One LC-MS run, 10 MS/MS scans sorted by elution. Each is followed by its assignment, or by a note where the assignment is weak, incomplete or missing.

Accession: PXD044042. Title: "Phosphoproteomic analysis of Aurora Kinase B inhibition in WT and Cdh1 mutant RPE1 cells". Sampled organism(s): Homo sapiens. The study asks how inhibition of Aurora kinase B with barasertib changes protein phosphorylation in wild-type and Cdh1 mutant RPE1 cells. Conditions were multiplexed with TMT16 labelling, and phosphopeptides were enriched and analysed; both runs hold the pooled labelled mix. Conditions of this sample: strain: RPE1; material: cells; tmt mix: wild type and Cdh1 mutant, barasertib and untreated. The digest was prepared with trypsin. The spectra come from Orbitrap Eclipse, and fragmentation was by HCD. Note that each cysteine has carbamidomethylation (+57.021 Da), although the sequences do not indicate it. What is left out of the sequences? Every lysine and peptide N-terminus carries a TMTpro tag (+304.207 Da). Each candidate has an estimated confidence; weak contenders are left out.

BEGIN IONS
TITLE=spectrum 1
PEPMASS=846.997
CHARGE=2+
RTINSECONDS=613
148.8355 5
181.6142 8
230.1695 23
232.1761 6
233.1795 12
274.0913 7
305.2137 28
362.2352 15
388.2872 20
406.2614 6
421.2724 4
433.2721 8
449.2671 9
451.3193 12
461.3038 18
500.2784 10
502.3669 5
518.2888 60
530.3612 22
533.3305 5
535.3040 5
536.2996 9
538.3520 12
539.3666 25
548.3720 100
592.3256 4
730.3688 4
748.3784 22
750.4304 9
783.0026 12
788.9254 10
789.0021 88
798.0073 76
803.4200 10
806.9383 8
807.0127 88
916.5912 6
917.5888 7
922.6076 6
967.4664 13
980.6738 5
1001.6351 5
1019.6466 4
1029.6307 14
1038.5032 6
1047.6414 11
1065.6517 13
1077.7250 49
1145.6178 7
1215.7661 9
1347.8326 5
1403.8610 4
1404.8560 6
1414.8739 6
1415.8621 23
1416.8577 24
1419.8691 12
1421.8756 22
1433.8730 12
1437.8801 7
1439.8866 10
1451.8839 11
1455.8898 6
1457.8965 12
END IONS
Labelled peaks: y2 = 548.3720, precursor-H3PO4(2+) = 798.0073, b3-H3PO4 = 518.2888, y4 = 1077.7250, cleaved tag = 305.2137, y4(2+) = 539.3666, y2-H2O = 530.3612, b1 = 362.2352, y1 = 451.3193, b5-H3PO4 = 1047.6414, b2 = 449.2671, b5 = 1145.6178, y3 = 980.6738, a2 = 421.2724
Suggested sequence: GSS(+79.97)PKPK
Confidence in the match: confident, 99%
Molecular formula: C54[13C]21H129N12[15N]6O22P; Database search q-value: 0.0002

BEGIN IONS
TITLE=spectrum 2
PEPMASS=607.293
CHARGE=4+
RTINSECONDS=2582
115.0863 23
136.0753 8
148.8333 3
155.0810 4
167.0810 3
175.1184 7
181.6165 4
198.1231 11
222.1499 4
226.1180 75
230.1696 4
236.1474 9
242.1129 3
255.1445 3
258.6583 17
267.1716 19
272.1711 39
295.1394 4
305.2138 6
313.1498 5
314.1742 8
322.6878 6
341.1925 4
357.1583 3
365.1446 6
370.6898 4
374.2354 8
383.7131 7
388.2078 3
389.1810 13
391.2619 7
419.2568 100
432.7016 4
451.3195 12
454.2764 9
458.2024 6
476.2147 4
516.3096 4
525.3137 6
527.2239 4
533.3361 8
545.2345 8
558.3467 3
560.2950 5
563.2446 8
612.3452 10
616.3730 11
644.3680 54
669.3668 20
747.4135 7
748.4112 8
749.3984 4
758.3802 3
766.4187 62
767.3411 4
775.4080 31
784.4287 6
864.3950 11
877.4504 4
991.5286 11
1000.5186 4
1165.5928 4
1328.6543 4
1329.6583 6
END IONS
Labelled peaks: b1 = 419.2568, int(PQ) = 226.1180, y8-H3PO4 = 766.4187, b3 = 644.3680, y2 = 272.1711, b4 = 775.4080, y7-H3PO4 = 669.3668, int(PQY) = 389.1810, int(PQ-CO) = 198.1231, a3 = 616.3730, y10-H3PO4 = 991.5286, y8 = 864.3950, y6-H3PO4 = 612.3452, y4-H3PO4 = 454.2764, int(PQYSS) = 563.2446, imm Y = 136.0753, y8-H3PO4(2+) = 383.7131, a1 = 391.2619, y1 = 175.1184, a4 = 747.4135, y13-H3PO4 iso1 = 1329.6583, cleaved tag = 305.2138, y5-H3PO4 = 525.3137, int(SPQ) = 313.1498, y12-H3PO4 = 1165.5928, int(SPQ-H2O) = 295.1394, int(PG) = 155.0810, b2 = 516.3096, y8(2+) = 432.7016, y13-H3PO4 = 1328.6543, int(PQYS) = 476.2147, b6 = 1000.5186, y7 = 767.3411, y3-H3PO4 = 341.1925, b4-NH3 = 758.3802, int(PGS) = 242.1129, int(PQM) = 357.1583, y2-NH3 = 255.1445
Suggested sequence: NPQMPQYSSPQPGSALS(+79.97)PR
Confidence in the match: confident, 99%
Molecular formula: C95[13C]7H162N27[15N]2O35PS; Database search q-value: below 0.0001

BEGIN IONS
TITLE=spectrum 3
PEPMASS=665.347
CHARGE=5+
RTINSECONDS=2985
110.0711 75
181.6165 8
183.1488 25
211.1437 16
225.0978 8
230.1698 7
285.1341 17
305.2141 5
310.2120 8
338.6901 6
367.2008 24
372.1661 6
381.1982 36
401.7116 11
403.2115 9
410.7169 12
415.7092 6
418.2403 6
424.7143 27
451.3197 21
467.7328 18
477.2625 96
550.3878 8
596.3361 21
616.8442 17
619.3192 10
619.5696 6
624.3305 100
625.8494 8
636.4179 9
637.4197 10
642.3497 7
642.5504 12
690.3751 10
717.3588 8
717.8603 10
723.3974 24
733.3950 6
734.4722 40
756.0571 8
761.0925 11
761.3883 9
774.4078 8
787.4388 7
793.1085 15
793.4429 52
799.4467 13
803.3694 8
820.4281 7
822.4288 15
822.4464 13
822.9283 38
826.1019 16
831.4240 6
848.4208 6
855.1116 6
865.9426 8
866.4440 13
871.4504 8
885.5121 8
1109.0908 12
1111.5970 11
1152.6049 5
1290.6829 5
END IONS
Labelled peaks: b3 = 624.3305, b2 = 477.2625, imm H = 110.0711, y4 = 734.4722, y12-H3PO4(2+) = 822.9283, b4(2+) = 381.1982, b5(2+) = 424.7143, int(PI-CO) = 183.1488, a3 = 596.3361, y1 = 451.3197, int(FH) = 285.1341, int(PI) = 211.1437, y3 = 637.4197, b4 = 761.3883, int(PIVLGR) = 636.4179, y3-H2O(2+) = 310.2120, y2 = 550.3878, y11-H3PO4(2+) = 774.4078, y13-H3PO4(2+) = 871.4504, int(HS) = 225.0978, a5 = 820.4281, a4 = 733.3950, b5-H2O(2+) = 415.7092, int(FHS) = 372.1661, b5 = 848.4208, cleaved tag = 305.2141
Suggested sequence: GDFHSPIVLGRPPNTEDRES(+79.97)PSVK
Confidence in the match: likely, 70%
Runners-up: GDFHSPIVLGRPPNT(+79.97)EDRESPSVK (unlikely, 15%)

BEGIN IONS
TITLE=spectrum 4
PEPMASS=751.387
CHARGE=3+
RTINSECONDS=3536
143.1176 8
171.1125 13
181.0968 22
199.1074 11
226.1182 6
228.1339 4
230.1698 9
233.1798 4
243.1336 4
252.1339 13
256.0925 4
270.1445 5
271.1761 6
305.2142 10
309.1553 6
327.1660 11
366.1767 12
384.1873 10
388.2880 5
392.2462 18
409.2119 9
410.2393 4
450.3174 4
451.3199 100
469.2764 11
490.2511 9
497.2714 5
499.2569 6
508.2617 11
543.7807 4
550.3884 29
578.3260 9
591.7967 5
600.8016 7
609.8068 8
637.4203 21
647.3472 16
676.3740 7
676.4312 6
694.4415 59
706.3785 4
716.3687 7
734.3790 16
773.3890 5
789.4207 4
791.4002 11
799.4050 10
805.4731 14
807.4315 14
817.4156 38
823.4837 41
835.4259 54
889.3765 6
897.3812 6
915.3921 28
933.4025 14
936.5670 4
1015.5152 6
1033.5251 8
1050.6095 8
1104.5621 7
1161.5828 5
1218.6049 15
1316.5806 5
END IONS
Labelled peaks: y1 = 451.3199, y4 = 694.4415, b5-H3PO4 = 835.4259, y5 = 823.4837, y2 = 550.3884, b5-H2O = 915.3921, int(TP-H2O) = 181.0968, y3 = 637.4203, b1 = 392.2462, b3-H3PO4 = 647.3472, b4-H3PO4 = 734.3790, b10-H3PO4 = 1218.6049, b5 = 933.4025, y5-H2O = 805.4731, int(GI) = 171.1125, int(PTA-H2O) = 252.1339, int(TP) = 199.1074, int(PTAG) = 327.1660, cleaved tag = 305.2142, int(PTAGG) = 384.1873, b2 = 578.3260, y8 = 1050.6095, int(GI-CO) = 143.1176, b7-H3PO4 = 1033.5251, b8-H3PO4 = 1104.5621, y4-H2O = 676.4312, int(PTA) = 270.1445, int(PTAGGI) = 497.2714, b9-H3PO4 = 1161.5828, b10 = 1316.5806, int(GGI) = 228.1339, y6 = 936.5670, int(IE) = 243.1336
Suggested sequence: SWS(+79.97)STPTAGGIEGSVK
Confidence in the match: likely, 80%
Runners-up: SWSS(+79.97)TPTAGGIEGSVK (unlikely, 10%); SWSST(+79.97)PTAGGIEGSVK (unlikely, 5%)

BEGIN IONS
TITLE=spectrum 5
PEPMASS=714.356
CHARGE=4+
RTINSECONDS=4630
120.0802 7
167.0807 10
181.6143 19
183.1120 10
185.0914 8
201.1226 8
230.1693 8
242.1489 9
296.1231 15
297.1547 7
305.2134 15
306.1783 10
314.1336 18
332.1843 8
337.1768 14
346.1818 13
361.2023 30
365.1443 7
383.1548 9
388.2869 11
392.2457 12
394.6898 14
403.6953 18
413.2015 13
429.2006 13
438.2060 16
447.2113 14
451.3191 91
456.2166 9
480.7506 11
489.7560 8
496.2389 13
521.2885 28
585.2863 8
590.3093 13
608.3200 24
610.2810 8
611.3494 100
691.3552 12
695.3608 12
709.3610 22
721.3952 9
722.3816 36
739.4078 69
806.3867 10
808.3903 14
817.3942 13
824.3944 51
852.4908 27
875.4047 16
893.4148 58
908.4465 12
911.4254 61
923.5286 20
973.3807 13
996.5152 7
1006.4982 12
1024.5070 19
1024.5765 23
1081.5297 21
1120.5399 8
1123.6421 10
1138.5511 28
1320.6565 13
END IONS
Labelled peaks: y2 = 611.3494, y1 = 451.3191, y3 = 739.4078, b6 = 911.4254, b6-H2O = 893.4148, b5 = 824.3944, y3-NH3 = 722.3816, b9 = 1138.5511, b2 = 521.2885, y4 = 852.4908, b3 = 608.3200, y6 = 1024.5765, b4 = 709.3610, b8 = 1081.5297, y5 = 923.5286, b7 = 1024.5070, int(PSE) = 314.1336, cleaved tag = 305.2134, int(PSE-H2O) = 296.1231, b3-H2O = 590.3093, b11-H3PO4 = 1320.6565, int(PSEV) = 413.2015, b1 = 392.2457, b4-H2O = 691.3552, b7-H2O = 1006.4982, b5-H2O = 806.3867, int(SL-H2O) = 183.1120, y7 = 1123.6421, y2(2+) = 306.1783, int(PS-H2O) = 167.0807, y3-H2O = 721.3952, int(IQ) = 242.1489, int(PS) = 185.0914, int(PSEVTA) = 585.2863, b9-H2O = 1120.5399, int(SL) = 201.1226, a7 = 996.5152
Suggested sequence: SESTDSLGGLS(+79.97)PSEVTAIQCK
Confidence in the match: probable, 90%
Runners-up: SESTDSLGGLSPS(+79.97)EVTAIQCK (unlikely, 10%)
Molecular formula: C104[13C]14H199N26[15N]4O46PS; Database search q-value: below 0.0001

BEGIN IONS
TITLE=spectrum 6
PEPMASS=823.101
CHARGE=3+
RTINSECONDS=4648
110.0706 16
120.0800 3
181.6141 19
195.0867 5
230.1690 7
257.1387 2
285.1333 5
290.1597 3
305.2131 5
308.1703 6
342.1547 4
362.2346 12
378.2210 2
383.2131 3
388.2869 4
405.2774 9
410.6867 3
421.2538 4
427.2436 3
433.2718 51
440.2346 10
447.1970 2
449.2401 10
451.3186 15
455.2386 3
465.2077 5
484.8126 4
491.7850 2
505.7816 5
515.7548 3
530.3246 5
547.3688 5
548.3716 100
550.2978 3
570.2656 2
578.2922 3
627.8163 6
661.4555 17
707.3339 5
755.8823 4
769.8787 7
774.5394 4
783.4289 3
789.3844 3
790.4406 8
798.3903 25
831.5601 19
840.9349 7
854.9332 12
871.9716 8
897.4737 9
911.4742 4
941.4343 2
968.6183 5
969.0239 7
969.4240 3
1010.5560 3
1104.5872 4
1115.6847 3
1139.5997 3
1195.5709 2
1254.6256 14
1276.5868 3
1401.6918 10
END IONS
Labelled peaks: y2 = 548.3716, b2 = 433.2718, b13-H3PO4(2+) = 798.3903, y5 = 831.5601, y3 = 661.4555, imm H = 110.0706, y1 = 451.3186, b10-H3PO4 = 1254.6256, b14-H3PO4(2+) = 854.9332, b1 = 362.2346, b11-H3PO4 = 1401.6918, a2 = 405.2774, b7-H3PO4 = 897.4737, y13-H3PO4(2+) = 871.9716, precursor-H3PO4(3+) = 790.4406, y15-H3PO4(2+) = 969.0239, b12-H3PO4(2+) = 769.8787, int(HGL) = 308.1703, b3 = 530.3246, int(FH) = 285.1333, int(HG) = 195.0867, y6 = 968.6183, cleaved tag = 305.2131, int(FHG) = 342.1547, b15-H3PO4(2+) = 911.4742, y6(2+) = 484.8126, y4 = 774.5394, int(HGLL) = 421.2538, b9-H3PO4 = 1139.5997, b8-H3PO4 = 1010.5560, imm F = 120.0800, int(FHGL) = 455.2386, b6-H3PO4 = 783.4289, y7 = 1115.6847, int(FH-CO) = 257.1387
Suggested sequence: GAPPSS(+79.97)NIEDFHGLLPK
Confidence in the match: possible, 55%
Runners-up: GAPPS(+79.97)SNIEDFHGLLPK (possible, 45%)

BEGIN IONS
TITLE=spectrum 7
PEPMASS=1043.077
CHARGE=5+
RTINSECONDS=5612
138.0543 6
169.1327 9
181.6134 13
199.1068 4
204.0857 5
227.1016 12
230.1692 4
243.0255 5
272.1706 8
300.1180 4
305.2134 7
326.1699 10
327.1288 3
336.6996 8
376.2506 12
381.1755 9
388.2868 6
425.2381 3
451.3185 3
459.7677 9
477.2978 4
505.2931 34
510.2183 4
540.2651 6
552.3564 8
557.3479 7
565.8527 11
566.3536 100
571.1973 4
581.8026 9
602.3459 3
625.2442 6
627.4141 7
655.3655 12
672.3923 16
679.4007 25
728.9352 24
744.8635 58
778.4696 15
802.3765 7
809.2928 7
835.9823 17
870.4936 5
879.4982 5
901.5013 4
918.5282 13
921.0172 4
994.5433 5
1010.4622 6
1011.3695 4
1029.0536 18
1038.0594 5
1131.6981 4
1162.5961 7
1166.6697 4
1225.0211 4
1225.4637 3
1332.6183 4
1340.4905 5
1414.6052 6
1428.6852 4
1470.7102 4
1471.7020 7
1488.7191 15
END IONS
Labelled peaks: b5(2+) = 566.3536, y12(2+) = 744.8635, b2 = 505.2931, b7(2+) = 679.4007, b8(2+) = 728.9352, b14-H2O(2+) = 1029.0536, b10(2+) = 835.9823, y5 = 672.3923, b9(2+) = 778.4696, y12 = 1488.7191, y7 = 918.5282, b1 = 376.2506, int(EP) = 227.1016, y5-NH3 = 655.3655, int(PEV) = 326.1699, y9(2+) = 581.8026, y7(2+) = 459.7677, y2 = 272.1706, y5(2+) = 336.6996, cleaved tag = 305.2134, int(PPK) = 627.4141, y12-NH3 = 1471.7020, b5-H2O(2+) = 557.3479, y9 = 1162.5961, y13(2+) = 802.3765, int(PEVVD) = 540.2651, y17(2+) = 1010.4622, b13(2+) = 994.5433, b11(2+) = 879.4982, b14(2+) = 1038.0594, b11-H2O(2+) = 870.4936, a2 = 477.2978, int(EP-CO) = 199.1068, y7-NH3 = 901.5013, y12-H2O = 1470.7102, int(PNDED) = 571.1973, b12-H2O(2+) = 921.0172, b5 = 1131.6981, int(DPN) = 327.1288, int(PEVV) = 425.2381, b3 = 602.3459
Suggested sequence: AEPPKPEVVDSTESIPVS(+79.97)DEDS(+79.97)DAMVDDPNDEDFVPFRPR
Confidence in the match: unlikely, 25%
Runners-up: AEPPKPEVVDSTES(+79.97)IPVS(+79.97)DEDSDAMVDDPNDEDFVPFRPR (unlikely, 20%); AEPPKPEVVDSTES(+79.97)IPVSDEDS(+79.97)DAMVDDPNDEDFVPFRPR (unlikely, 15%); AEPPKPEVVDS(+79.97)TESIPVS(+79.97)DEDSDAMVDDPNDEDFVPFRPR (unlikely, 10%)

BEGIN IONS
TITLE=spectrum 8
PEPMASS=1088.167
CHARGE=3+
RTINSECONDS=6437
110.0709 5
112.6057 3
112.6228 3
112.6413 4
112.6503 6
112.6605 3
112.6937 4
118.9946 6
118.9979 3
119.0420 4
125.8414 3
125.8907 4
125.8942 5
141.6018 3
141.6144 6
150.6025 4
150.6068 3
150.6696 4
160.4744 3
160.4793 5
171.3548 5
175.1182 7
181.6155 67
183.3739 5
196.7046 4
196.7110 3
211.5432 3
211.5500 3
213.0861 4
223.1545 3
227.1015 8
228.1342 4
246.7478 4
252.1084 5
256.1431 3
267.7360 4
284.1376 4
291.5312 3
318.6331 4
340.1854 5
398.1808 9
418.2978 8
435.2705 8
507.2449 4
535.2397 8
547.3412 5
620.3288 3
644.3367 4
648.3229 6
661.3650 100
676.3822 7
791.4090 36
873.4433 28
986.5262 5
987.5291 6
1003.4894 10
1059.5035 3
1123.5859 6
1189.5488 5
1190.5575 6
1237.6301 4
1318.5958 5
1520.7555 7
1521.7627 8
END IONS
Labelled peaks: y5 = 661.3650, b4 = 791.4090, y7 = 873.4433, b6 = 1003.4894, int(PWN) = 398.1808, y3 = 435.2705, int(PWNH) = 535.2397, b1 = 418.2978, y12 iso1 = 1521.7627, int(PE) = 227.1015, y1 = 175.1182, b3 = 676.3822, y12 = 1520.7555, y9 = 1123.5859, int(PWNHL) = 648.3229, y8 iso1 = 987.5291, b8 iso1 = 1190.5575, imm H = 110.0709, y8 = 986.5262, b2 = 547.3412, int(PEI) = 340.1854, b8 = 1189.5488, int(NH) = 252.1084, b9 = 1318.5958, y10 = 1237.6301, int(PW) = 284.1376, y5-NH3 = 644.3367, int(DP) = 213.0861, int(PW-CO) = 256.1431
Suggested sequence: LEEDPDGEEGSS(+79.97)IPWNHLPDPEIFR
Confidence in the match: possible, 55%
Runners-up: LEEDPDGEEGS(+79.97)SIPWNHLPDPEIFR (possible, 45%)

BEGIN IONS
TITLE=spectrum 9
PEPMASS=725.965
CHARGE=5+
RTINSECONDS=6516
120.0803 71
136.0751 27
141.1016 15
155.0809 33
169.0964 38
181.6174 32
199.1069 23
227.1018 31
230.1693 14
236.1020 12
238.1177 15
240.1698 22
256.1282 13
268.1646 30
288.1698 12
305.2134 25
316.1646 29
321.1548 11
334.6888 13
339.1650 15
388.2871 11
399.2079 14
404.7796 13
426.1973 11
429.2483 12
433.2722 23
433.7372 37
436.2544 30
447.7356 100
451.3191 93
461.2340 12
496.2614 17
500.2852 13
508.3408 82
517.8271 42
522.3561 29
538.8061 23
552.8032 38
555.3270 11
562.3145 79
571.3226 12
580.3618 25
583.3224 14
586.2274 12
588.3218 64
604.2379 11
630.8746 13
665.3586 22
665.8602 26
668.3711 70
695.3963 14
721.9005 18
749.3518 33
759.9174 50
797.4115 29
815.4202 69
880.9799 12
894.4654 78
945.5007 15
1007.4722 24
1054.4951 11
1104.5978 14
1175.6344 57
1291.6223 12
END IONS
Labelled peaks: y5(2+) = 447.7356, y1 = 451.3191, y2 = 508.3408, b2 = 562.3145, y5 = 894.4654, imm F = 120.0803, y3 = 668.3711, b5-H3PO4 = 815.4202, int(AP) = 169.0964, y11(2+) = 749.3518, int(PG) = 155.0809, int(EP) = 227.1018, int(PLAPG) = 436.2544, int(PGL) = 268.1646, int(PAF) = 316.1646, y4 = 797.4115, cleaved tag = 305.2134, b1 = 433.2722, int(EP-CO) = 199.1069, int(AP-CO) = 141.1016, int(PGT-H2O) = 238.1177, int(PGLPAF) = 583.3224, y4(2+) = 399.2079, y3(2+) = 334.6888, int(PGT) = 256.1282, int(PAFLA) = 500.2852, b9 = 1291.6223, int(PAFLAA) = 571.3226, int(LPAF) = 429.2483, y6 = 1054.4951, int(PGTTSC) = 604.2379
Suggested sequence: QEPSS(+79.97)PPLAPGLPAFLAAPGTTSCPECGK
Confidence in the match: likely, 65%
Runners-up: QEPS(+79.97)SPPLAPGLPAFLAAPGTTSCPECGK (unlikely, 25%)

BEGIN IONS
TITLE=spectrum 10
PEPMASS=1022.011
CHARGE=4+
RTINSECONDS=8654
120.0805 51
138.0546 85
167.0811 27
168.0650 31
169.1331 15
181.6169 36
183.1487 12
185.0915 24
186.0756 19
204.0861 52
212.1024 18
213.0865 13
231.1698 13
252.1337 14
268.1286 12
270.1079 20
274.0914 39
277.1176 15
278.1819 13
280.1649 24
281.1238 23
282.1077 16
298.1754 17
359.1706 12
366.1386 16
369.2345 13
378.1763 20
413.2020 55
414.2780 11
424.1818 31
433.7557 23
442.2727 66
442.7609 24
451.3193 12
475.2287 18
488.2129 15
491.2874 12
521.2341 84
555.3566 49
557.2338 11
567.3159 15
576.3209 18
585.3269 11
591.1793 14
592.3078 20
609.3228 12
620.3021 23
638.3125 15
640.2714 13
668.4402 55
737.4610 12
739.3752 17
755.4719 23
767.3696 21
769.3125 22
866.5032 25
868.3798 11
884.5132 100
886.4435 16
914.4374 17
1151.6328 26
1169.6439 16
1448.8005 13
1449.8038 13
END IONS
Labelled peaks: b5 = 884.5132, int(PPGPGD) = 521.2341, b1 = 442.2727, b3 = 668.4402, int(PSLD) = 413.2020, imm F = 120.0805, b2 = 555.3566, int(PGPGD) = 424.1818, b8-H2O = 1151.6328, b5-H2O = 866.5032, b5(2+) = 442.7609, int(PLS-H2O) = 280.1649, b5-H2O(2+) = 433.7557, b4 = 755.4719, int(PGD) = 270.1079, int(GPG) = 212.1024, b8-H2O(2+) = 576.3209, int(PLS) = 298.1754, b8 = 1169.6439, int(PNFE) = 488.2129, int(PPG) = 252.1337, int(PDS(+79.97)PN) = 591.1793, b4-H2O(2+) = 369.2345, b11-H2O iso1 = 1449.8038, y2 = 231.1698, b11-H2O = 1448.8005, b2(2+) = 278.1819, b4-H2O = 737.4610, b6(2+) = 491.2874, int(PNF) = 359.1706, int(PSLDPV) = 609.3228, b8(2+) = 585.3269, a1 = 414.2780
Suggested sequence: HLLSEPSTPLSPPGPGDVFFPSLDPVPDS(+79.97)PNFEVI
Confidence in the match: unlikely, 35%
Runners-up: HLLSEPSTPLS(+79.97)PPGPGDVFFPSLDPVPDSPNFEVI (unlikely, 20%)